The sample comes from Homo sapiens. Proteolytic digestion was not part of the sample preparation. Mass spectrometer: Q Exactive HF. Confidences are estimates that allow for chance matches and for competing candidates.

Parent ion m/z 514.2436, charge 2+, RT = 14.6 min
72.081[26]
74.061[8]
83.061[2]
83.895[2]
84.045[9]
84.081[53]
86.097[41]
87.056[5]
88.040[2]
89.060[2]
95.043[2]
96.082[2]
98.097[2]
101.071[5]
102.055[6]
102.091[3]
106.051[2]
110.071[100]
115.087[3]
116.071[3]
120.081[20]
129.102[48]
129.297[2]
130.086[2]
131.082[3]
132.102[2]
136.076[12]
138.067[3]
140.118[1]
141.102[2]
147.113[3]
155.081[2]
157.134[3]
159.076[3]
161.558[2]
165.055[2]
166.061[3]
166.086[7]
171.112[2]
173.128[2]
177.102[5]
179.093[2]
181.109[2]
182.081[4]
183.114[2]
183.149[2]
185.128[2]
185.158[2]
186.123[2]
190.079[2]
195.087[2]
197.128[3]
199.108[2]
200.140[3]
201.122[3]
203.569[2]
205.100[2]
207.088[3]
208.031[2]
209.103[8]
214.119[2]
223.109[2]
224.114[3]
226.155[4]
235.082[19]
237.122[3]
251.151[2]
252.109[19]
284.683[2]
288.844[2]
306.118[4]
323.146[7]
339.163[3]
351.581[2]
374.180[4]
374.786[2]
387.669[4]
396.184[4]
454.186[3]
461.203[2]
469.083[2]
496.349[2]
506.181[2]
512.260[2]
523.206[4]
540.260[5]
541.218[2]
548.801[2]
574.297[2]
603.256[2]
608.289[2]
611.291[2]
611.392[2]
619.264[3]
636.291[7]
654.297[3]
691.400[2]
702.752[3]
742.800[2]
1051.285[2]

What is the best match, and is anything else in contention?
NHAMSIHAF (99%)

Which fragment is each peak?
imm(L/I) 86.097; a1 87.056; imm(H) 110.071; imm(F) 120.081; y1 166.086; int(SI-CO) 173.128; int(HA-CO) 181.109; int(SI-H2O) 183.114; int(SI) 201.122; int(HA) 209.103; a2 224.114; b2-NH3 235.082; y2 237.122; int(IH) 251.151; b2 252.109; b3-NH3 306.118; b3 323.146; y3 374.180; b7-NH3++ 387.669; b7++ 396.184; b4 454.186; b5-H2O 523.206; b5 541.218; y5 574.297; b6-H2O 636.291; b6 654.297

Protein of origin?
BBSome complex member BBS2 (BBS2, Q9BXC9), residues 242 to 250.

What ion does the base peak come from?
m/z 110.071 is identified as imm(H), representing the immonium ion of histidine.

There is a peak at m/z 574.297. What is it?
The ion y5 gives the peak at m/z 574.297; it corresponds to the last 5 residues (SIHAF), charge 1+.

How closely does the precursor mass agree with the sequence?
Error +2.1 ppm vs. calculated m/z 514.2425.